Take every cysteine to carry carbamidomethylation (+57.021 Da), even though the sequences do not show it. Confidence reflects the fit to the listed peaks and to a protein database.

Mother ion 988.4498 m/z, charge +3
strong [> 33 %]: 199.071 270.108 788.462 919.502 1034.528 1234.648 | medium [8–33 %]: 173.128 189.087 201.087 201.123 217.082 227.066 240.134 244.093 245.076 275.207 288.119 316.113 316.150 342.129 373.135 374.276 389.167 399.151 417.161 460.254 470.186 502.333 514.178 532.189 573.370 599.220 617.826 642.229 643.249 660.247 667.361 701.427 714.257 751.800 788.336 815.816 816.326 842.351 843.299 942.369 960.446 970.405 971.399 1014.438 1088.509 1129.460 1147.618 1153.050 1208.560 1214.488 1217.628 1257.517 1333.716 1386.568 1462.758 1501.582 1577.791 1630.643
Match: DTAEDQKPEDQEDEVSLDMSQAQVKK
Certainty: almost certain, 99%
Modified residues: none
Monoisotopic mass: 2962.3350 Da
Precursor mass error: -2.5 ppm
Share of listed intensity explained: 86%
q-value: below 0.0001
Species: Ruegeria pomeroyi
Measured neutral mass: 2962.328 Da
Residues whose order the peaks leave open: D1-T2, P8-E9
Peaks accounted for: internal SL-CO 173.13, a2 189.09, b2-H2O 199.07, internal AE 201.09, internal SL 201.12, b2 217.08, internal ED-H2O 227.07, internal DQ 244.09, internal ED 245.08, b3-H2O 270.11, y2 275.21, b3 288.12, internal AED 316.11, internal EVS 316.15, internal PED 342.13, internal EDQ 373.14, y3 374.28, a4 389.17, b4-H2O 399.15, b4 417.16, y8²⁺ 460.25, internal PEDQ 470.19, y4 502.33, b5-H2O 514.18, b5 532.19, y5 573.37, y11²⁺ 617.83, b6-H2O 642.23, b6 660.25, y12²⁺ 667.36, y6 701.43, internal PEDQED 714.26, b7 788.34, y7 788.46, b14²⁺ 815.82, y8 919.50, b9 1014.44, y9 1034.53, y19²⁺ 1088.51, b10 1129.46, y10 1147.62, y11-NH3 1217.63, y11 1234.65, b11 1257.52, y12 1333.72, b12 1386.57, y13 1462.76, b13 1501.58, y14 1577.79, b14 1630.64

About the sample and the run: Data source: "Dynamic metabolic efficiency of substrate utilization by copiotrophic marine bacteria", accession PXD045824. Organisms in this study: Alteromonas macleodii and Ruegeria pomeroyi DSS-3. Enzyme: trypsin. MS instrument: Orbitrap Fusion.